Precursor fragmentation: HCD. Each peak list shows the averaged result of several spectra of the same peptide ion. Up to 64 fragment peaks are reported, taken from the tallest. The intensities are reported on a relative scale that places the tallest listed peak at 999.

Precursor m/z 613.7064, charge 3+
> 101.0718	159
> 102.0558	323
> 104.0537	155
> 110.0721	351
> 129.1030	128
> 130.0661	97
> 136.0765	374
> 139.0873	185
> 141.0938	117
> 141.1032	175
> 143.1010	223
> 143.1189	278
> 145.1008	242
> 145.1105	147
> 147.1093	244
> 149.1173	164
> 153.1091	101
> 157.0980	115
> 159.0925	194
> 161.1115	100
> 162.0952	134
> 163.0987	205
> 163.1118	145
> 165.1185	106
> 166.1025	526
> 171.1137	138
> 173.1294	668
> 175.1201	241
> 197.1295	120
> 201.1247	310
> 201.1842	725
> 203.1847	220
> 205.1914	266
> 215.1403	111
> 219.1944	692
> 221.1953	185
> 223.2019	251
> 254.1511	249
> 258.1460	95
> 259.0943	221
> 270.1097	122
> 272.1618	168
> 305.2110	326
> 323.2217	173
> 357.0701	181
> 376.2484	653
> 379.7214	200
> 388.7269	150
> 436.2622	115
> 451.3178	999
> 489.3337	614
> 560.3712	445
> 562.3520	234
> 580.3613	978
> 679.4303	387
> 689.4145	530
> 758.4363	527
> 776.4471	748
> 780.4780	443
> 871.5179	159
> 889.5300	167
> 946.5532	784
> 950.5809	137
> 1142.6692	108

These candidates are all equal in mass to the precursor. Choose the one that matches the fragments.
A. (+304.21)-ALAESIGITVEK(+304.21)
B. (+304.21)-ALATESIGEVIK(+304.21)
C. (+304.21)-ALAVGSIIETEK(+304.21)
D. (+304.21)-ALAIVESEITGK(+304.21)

(+304.21)-ALAESIGITVEK(+304.21), choice A. Matched b and y ions by option: 12 for A, 4 for B, 5 for C and 4 for D.

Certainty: 0.99
Annotation: y1 = 451.3178, y2 = 580.3613, b7 = 946.5532, b5 = 776.4471, int SI-CO = 173.1294, b1 = 376.2484, b2 = 489.3337, b4 = 689.4145, b5-H2O = 758.4363, b3 = 560.3712, y4 = 780.4780, y3 = 679.4303, tag ion = 305.2110, imm(E) = 102.0558, int SI = 201.1247, int IG-CO = 143.1189, int GIT-H2O = 254.1511, y2-H2O = 562.3520, int GIT = 272.1618, b6 = 889.5300, b6-H2O = 871.5179, int IG = 171.1137, y6 = 950.5809, int IT-H2O = 197.1295, int IT = 215.1403, b9-H2O = 1142.6692, int SIG = 258.1460